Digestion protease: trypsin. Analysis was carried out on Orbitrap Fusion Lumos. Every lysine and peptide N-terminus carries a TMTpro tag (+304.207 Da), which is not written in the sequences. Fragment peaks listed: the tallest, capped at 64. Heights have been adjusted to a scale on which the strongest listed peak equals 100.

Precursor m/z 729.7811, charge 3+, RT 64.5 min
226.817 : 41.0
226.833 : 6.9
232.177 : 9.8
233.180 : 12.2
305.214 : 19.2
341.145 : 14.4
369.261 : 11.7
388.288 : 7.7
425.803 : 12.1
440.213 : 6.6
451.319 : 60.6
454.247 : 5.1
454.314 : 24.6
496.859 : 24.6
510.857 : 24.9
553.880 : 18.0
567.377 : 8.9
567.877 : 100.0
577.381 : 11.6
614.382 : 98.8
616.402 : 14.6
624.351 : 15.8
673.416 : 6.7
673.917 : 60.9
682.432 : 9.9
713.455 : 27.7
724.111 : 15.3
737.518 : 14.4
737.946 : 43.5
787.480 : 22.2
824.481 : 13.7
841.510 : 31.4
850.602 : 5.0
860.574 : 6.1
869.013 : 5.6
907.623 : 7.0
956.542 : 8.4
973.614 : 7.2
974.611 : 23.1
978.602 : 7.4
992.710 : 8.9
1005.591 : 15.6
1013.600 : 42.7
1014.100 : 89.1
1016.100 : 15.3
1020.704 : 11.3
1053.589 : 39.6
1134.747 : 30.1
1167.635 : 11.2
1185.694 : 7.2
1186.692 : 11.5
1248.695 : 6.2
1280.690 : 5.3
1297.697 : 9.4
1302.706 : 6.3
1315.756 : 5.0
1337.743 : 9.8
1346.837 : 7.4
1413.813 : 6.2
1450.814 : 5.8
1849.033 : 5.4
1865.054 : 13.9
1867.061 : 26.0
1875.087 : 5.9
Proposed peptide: KLGLNPDQVYK (near certain)
Elemental formula: C82[13C]21H170N18[15N]6O26; Error: -1.4 ppm; Share of listed intensity explained: 61%; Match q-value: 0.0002; Neutral mass: 2186.321 Da
Annotated peaks: 567.877 = b(5)²⁺ | 614.382 = y(2) | 673.917 = b(7)²⁺ | 451.319 = y(1) | 737.946 = b(8)²⁺ | 1053.589 = y(6) | 841.510 = y(4) | 1134.747 = b(5) | 713.455 = y(3) | 510.857 = b(4)²⁺ | 454.314 = b(3)²⁺ | 787.480 = b(9)²⁺ | 305.214 = whole tag | 724.111 = parent-NH3³⁺ | 616.402 = b(6)²⁺ | 341.145 = int(PDQ) | 737.518 = b(1) | 824.481 = y(4)-NH3 | 425.803 = b(2)²⁺ | 369.261 = b(1)²⁺ | 1020.704 = b(4) | 1167.635 = y(7) | 1337.743 = y(9) | 992.710 = a(4) | 956.542 = y(5) | 1346.837 = b(7) | 907.623 = b(3) | 440.213 = int(LNPD) | 1450.814 = y(10) | 869.013 = b(10)²⁺ | 850.602 = b(2)